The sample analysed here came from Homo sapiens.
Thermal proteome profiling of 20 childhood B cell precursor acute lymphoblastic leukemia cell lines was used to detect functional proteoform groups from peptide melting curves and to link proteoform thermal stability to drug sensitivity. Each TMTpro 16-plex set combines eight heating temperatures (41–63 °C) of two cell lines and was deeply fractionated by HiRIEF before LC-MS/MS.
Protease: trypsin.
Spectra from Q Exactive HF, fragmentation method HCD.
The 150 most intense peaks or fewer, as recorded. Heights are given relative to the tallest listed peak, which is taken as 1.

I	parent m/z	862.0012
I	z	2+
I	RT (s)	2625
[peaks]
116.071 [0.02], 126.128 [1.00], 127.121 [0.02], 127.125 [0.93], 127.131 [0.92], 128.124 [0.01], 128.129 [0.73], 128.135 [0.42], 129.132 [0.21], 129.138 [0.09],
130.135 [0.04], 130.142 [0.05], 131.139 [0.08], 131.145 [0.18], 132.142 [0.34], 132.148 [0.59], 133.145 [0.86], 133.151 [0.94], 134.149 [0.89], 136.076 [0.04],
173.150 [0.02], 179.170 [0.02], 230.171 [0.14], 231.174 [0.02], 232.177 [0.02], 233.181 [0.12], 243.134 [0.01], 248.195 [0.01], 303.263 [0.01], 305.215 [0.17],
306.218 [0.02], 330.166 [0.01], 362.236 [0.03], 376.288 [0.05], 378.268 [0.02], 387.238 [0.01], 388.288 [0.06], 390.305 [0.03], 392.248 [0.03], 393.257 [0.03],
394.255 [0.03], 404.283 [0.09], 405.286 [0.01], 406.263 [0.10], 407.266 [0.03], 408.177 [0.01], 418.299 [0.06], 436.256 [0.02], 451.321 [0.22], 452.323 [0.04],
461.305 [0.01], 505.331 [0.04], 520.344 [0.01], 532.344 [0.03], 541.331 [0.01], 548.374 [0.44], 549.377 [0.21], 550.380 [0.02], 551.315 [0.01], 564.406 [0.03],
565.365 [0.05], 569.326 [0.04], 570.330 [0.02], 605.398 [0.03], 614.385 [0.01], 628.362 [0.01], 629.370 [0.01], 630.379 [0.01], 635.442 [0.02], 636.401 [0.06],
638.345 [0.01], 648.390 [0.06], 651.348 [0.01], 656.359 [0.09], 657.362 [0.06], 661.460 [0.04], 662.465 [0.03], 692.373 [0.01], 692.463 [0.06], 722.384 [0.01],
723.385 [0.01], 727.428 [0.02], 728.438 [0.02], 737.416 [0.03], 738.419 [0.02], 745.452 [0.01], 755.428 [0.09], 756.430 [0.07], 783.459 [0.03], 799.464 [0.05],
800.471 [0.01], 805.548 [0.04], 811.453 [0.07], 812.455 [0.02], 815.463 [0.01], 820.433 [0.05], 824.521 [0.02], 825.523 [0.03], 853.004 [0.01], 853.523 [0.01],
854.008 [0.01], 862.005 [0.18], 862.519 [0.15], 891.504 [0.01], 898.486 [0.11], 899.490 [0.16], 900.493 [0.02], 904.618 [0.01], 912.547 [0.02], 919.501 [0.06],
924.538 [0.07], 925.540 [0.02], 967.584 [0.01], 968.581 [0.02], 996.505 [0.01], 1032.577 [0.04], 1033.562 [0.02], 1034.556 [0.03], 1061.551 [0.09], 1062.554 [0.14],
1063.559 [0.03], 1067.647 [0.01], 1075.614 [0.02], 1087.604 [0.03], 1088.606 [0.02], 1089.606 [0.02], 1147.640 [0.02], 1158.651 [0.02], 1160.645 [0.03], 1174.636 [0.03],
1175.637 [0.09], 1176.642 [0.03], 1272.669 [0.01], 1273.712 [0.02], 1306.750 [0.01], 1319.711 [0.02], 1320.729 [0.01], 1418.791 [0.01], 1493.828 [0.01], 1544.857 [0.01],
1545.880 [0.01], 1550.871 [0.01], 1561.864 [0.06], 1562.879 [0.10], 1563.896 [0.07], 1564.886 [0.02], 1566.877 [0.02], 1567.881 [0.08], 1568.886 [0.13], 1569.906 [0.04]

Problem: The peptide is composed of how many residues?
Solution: 9 amino acid residues.

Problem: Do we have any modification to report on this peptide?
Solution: Yes, report a TMTpro tag on the N-terminus, methylation on E3 and a TMTpro tag on K9.

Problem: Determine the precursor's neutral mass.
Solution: 1721.988 Da, calculated as (m/z − 1.00728) × 2.

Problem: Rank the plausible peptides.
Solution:
1) (tmtpro)-VTE(me)YLYANK(tmtpro)	fairly high, 90%

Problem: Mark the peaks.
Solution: reporter ion = 126.128, reporter ion = 133.151, reporter ion = 127.125, reporter ion = 127.131, reporter ion = 134.149, reporter ion = 133.145, reporter ion = 128.129, reporter ion = 132.148, reporter ion = 128.135, reporter ion = 132.142, y1 = 451.321, reporter ion = 129.132, parent 2+ = 862.005, reporter ion = 131.145, cleaved tag = 305.215, reporter ion = 129.138, b1 = 404.283, reporter ion = 131.139, b5 = 924.538, b4 = 811.453, b3 = 648.390, y3 = 636.401, a1 = 376.288, reporter ion = 130.142, y2 = 565.365, y4 = 799.464, b2 = 505.331, reporter ion = 130.135, Y immonium = 136.076, y1 M+1 = 452.323, b6 = 1087.604, a4 = 783.459, y5 = 912.547, reporter ion = 127.121, y8 = 1319.711, b4 M+1 = 812.455, cleaved tag M+1 = 306.218, y6 = 1075.614, b6 M+1 = 1088.606, b6 M+2 = 1089.606, b5 M+1 = 925.540, parent-H2O 2+ = 853.004, int(TE(me)Y) = 408.177, b3-H2O = 630.379, y4 M+1 = 800.471, b1 M+1 = 405.286, reporter ion = 128.124